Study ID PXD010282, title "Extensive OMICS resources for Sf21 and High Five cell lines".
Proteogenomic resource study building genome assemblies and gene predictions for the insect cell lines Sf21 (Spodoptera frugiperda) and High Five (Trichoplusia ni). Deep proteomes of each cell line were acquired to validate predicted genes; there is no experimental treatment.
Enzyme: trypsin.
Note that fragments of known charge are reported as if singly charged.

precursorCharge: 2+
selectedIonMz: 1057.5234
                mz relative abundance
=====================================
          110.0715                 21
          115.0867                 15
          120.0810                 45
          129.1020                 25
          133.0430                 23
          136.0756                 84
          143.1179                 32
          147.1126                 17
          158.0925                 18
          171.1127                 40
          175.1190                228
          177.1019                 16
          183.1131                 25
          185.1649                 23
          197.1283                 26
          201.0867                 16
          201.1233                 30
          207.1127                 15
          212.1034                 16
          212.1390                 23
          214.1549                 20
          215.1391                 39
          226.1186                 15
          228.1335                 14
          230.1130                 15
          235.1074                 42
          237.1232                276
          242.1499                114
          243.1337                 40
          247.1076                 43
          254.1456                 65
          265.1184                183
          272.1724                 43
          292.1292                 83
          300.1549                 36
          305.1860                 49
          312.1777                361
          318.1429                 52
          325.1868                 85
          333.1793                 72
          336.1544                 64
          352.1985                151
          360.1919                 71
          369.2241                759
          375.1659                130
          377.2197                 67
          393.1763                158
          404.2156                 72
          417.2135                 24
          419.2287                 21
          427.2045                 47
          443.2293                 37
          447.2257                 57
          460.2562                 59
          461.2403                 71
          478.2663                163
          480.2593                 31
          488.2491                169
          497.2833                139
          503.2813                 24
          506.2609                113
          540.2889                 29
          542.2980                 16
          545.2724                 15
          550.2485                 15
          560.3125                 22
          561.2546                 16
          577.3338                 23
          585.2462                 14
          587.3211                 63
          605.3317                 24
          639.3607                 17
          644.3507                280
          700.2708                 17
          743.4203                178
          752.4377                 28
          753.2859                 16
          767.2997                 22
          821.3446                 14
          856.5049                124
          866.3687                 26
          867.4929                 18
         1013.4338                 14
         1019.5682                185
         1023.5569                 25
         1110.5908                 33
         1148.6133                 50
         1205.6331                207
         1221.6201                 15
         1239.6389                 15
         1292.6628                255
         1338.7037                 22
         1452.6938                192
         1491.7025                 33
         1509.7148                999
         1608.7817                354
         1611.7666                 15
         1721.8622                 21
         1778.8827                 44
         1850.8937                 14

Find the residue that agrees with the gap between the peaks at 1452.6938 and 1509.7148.
For a gap of 57.0210, the match is glycine (G), with residue mass 57.0215.

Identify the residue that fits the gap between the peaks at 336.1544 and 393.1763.
The step is 57.0219; glycine (G) has residue mass 57.0215 and matches it.

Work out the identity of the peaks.
y1 175.1190, y2 272.1724, y3 369.2241, y4 497.2833, y5 644.3507, y6 743.4203, y7 856.5049, y8 1019.5682, y9 1148.6133, y10 1205.6331, y11 1292.6628, y12 1452.6938, y13 1509.7148, y14 1608.7817, y15 1721.8622, y16 1778.8827, b2 265.1184, b3 336.1544, b4 393.1763, b5 506.2609, b6 605.3317, y1-NH3 158.0925, y3-NH3 352.1985, y4-NH3 480.2593, y13-H2O 1491.7025, b2-H2O 247.1076, b3-H2O 318.1429, b4-H2O 375.1659, b5-H2O 488.2491, b6-H2O 587.3211, a2 237.1232, a5 478.2663, a6 577.3338, int GL-CO 143.1179, int GL 171.1127, int YA-CO 207.1127, int QP 226.1186, int YA 235.1074, int AGL 242.1499, int YAG 292.1292, imm. F 120.0810, imm. C(cam) 133.0430, imm. Y 136.0756

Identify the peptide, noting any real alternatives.
TYAGLVGC[+57.0215]SGEYLVFQPPR
Confidence in the match: 0.99

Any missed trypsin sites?
Zero missed sites.

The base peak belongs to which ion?
That's y13 at m/z 1509.7148, in other words the last 13 residues (GCSGEYLVFQPPR), charge 1+.